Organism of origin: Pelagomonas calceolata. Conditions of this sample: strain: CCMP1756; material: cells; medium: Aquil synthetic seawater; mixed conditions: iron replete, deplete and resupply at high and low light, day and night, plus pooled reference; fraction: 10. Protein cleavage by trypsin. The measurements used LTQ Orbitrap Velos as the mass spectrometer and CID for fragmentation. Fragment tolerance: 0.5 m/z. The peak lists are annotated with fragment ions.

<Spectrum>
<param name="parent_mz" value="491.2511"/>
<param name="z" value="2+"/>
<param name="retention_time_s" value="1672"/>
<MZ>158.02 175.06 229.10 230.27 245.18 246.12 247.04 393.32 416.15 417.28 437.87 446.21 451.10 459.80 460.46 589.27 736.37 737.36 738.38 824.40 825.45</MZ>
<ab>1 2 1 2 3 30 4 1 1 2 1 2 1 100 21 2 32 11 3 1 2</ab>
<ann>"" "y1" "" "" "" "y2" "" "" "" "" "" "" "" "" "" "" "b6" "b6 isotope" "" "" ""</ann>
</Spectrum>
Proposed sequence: [TMT6plex]-YGGGGDAR, 90%
PTMs: a TMT 6/10/11-plex tag on the N-terminus; Share of listed intensity explained: 34%; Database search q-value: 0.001; Source protein: W2 domain-containing protein (PECAL_6P11520, A0A8J2T1S9); Residues: 187-194; Taxon: Pelagomonas calceolata; Precursor neutral mass: 980.488 Da